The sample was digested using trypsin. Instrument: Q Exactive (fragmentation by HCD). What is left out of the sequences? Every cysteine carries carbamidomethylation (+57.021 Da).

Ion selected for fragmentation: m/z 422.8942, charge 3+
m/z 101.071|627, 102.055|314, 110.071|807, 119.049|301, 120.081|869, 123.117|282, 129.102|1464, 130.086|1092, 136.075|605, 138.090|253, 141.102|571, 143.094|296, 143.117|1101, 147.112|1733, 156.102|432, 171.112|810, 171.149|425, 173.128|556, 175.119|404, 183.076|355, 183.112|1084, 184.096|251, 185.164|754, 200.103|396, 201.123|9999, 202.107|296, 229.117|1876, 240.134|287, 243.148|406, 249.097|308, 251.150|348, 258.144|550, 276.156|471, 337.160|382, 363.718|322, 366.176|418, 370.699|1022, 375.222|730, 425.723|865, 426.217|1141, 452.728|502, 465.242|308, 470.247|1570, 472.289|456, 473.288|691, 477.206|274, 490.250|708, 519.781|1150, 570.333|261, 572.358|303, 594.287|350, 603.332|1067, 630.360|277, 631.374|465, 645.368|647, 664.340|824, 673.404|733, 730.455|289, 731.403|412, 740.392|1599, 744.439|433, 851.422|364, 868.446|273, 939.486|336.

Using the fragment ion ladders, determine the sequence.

Precursor: m/z 422.8942; charge: 3+; neutral mass: 1265.661 Da.

y ions: C-terminus first, starting mass water plus a proton (19.018):
y1 147.112: +128.094 = K
y2 276.156: +129.044 = E
y3 375.222: +99.066 = V
y4 490.250: +115.028 = maybe D
y5 603.332: +113.082 = L/I
y6 740.392: +137.060 = H
y7 868.446: +128.054 = Q
y8 939.486: +71.040 = A
Remaining mass between the last y ion and MH+: 327.18 = a gap that this step does not resolve

Here is the b series, read from the N-terminus and starting from a proton (1.007):
b2 229.117: +228.110 = a gap that could be D + L/I, or E + V, or M + P
b ion 664.340: +435.223 = a gap that this step does not resolve

From b 229.117, y 939.486 and the neutral mass: 99.07 = V

That gives [gap 228.110]VAQHL[gap 115.028]VEK; these steps do not settle the rest. L is written for L/I.

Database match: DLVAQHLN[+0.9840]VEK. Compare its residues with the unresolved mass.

DL weighs 228.111, for the gap of 228.110.
N[+0.9840] weighs 115.027, for the gap of 115.028.
The whole peptide comes to 1265.662 Da, against 1265.661 measured.

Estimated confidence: high, 99%
Assignments:
a2	201.123
b2	229.117
y1	147.112
y6	740.392
y8^2+	470.247
y1-H2O	129.102
y9^2+	519.781
y7-NH3^2+	426.217
VA-CO internal	143.117
y1-NH3	130.086
y5	603.332
y6^2+	370.699
y7-H2O^2+	425.723
b6	664.340
VA internal	171.112
immonium H	110.071
y3	375.222
y4	490.250
immonium Q	101.071
y2-H2O	258.144
y2	276.156
HLN[+0.9840] internal	366.176
AQ internal	200.103
AQH internal	337.160
y7-NH3	851.422
HL internal	251.150
y8	939.486
immonium E	102.055
HLN[+0.9840]V internal	465.242
y7	868.446